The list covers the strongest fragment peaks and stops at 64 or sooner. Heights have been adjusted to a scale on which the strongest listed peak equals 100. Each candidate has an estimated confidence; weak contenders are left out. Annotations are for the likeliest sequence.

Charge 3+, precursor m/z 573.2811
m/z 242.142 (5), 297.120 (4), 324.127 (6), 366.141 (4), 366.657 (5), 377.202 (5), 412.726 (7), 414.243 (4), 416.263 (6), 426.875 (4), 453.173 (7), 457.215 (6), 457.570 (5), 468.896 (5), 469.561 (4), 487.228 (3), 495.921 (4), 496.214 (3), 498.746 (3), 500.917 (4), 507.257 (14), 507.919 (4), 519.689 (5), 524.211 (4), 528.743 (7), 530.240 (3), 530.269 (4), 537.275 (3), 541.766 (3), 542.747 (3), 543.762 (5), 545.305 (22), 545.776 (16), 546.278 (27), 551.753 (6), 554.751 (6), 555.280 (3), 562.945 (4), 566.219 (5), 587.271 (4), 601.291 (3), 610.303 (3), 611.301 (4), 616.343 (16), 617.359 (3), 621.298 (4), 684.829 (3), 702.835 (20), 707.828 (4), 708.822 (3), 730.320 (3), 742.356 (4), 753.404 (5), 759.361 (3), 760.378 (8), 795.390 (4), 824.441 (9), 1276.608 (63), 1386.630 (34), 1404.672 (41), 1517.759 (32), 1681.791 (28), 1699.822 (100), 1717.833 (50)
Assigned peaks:
416.26,y4
545.31,y5
616.34,y6
753.40,y7
377.20,y7++
824.44,y8
412.73,y8++
545.78,y10++
610.30,y11++
1276.61,y12
1404.67,y13
702.84,y13++
468.90,y13+++
1517.76,y14
530.27,y15+++
551.75,b10++
587.27,b11++
601.29,y11-H2O++
542.75,b10-H2O++
1717.83,prec
453.17,internal-GEHE
Assignment: EALQGEHEAHAEAVAR (99%)
Modified residues: none
Formula: C71H112N24O26
Theoretical neutral mass: 1716.8180 Da
Bond coverage: 11 of 15
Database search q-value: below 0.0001

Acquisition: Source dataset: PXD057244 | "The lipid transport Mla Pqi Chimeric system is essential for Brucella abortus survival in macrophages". The sample was sourced from Brucella abortus. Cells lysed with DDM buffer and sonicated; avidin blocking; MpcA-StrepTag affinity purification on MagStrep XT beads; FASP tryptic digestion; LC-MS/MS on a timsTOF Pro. Sample details: material: cell lysate; extract: Strep-tag affinity pull-down of MpcA (MagStrep XT beads). Proteins were proteolysed with trypsin. The instrument was timsTOF Pro.